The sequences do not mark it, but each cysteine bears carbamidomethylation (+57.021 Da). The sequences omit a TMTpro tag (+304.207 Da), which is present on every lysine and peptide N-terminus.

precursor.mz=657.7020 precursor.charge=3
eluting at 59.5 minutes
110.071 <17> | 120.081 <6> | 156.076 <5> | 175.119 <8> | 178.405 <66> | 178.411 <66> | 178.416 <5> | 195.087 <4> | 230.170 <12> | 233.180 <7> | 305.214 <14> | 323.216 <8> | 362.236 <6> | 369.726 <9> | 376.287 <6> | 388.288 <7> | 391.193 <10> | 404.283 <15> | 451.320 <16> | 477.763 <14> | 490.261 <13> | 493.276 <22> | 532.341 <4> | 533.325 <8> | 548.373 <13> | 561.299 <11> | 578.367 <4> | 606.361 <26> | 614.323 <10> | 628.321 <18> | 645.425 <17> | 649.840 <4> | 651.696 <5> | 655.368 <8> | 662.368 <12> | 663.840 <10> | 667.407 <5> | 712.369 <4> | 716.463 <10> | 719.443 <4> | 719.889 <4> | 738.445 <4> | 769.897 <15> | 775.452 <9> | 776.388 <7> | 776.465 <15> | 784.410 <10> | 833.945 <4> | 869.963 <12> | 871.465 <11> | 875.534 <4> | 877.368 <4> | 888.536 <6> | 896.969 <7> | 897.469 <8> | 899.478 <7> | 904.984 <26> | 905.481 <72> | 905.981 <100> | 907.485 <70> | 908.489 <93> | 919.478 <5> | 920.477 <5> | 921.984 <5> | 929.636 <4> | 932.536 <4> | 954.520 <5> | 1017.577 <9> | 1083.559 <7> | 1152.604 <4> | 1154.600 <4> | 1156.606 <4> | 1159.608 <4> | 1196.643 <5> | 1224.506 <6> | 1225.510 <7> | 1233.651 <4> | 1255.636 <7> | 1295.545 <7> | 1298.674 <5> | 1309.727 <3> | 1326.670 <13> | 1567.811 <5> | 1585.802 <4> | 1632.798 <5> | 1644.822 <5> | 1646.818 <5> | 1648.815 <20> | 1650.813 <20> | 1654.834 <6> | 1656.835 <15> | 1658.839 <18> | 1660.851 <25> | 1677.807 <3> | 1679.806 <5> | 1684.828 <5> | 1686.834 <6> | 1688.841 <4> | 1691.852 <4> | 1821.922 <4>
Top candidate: VEELIESEAPPK, carrying a sodium ion in place of a proton (+21.982 Da) at an undetermined site
How sure: strong, 90%
Other candidates: nothing close
From protein: Protein ARK2N (ARK2N, Q96B23) | Location: 10-21 | Protein's organism: Homo sapiens
Explained peaks: y(3) at 645.425, y(1) at 451.320, b(1) at 404.283, y(6)++ at 477.763, cleaved tag at 305.214, b(9) at 1326.670, y(2) at 548.373, b(3) at 662.368, y(11)++ at 784.410, y(4) at 716.463, b(6) at 1017.577, b(4) at 775.452, y(9)++ at 655.368, y(3)++ at 323.216, b(2) at 533.325, y(7) at 1083.559, b(8) at 1255.636, a(1) at 376.287, b(5) at 888.536, a(9) at 1298.674, precursor-H2O+++ at 651.696, y(11) at 1567.811, y(8) at 1196.643, y(6) at 954.520, y(10)++ at 719.889, y(9) at 1309.727

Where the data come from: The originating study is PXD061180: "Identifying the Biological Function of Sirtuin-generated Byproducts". The sample derives from Homo sapiens. Sample details: strain: HCT116; material: cell lysate; extract: soluble fraction after 48-58 °C heat gradient; multiplexed treatments: water control, O-acetyl-ADP-ribose, ADP-ribose, nicotinamide, NAD, AMP (1 mM each). Proteins were subjected to digestion with trypsin. Note that the data were acquired on Orbitrap Fusion Lumos with HCD fragmentation.